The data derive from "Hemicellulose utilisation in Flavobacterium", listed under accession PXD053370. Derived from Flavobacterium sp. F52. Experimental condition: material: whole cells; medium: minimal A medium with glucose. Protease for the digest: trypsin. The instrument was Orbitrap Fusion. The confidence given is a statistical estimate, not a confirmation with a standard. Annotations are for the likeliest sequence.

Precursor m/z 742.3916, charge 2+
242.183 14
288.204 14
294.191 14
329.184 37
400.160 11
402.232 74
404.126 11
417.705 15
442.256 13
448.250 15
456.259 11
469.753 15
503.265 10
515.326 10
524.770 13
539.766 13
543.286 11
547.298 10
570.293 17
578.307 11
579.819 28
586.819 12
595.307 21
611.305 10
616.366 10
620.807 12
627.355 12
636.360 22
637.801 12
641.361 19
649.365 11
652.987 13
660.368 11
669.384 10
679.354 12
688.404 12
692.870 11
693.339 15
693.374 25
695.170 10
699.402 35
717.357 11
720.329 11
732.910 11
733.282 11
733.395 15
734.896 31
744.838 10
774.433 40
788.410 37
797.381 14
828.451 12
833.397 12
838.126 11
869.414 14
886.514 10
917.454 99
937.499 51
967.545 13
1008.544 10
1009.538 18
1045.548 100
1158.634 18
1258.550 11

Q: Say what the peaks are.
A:
m/z 329.18: b4
m/z 402.23: y4
m/z 515.33: y5
m/z 547.30: b6
m/z 578.31: y11(2+)
m/z 616.37: y6
m/z 669.38: y7-18
m/z 733.40: precursor-18(2+)
m/z 774.43: y8
m/z 797.38: b8
m/z 937.50: y9
m/z 1008.54: y10

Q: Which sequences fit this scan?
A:
- TLGGFAYSATLPSAK - 99%

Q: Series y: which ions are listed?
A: y4, y5, y6, y8, y9, y10 and y11.

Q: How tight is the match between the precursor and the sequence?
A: Taking 742.3932 as the calculated m/z, the error equals -2.2 ppm.

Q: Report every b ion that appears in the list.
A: b4, b6 and b8.

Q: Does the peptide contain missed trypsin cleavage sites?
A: No, none.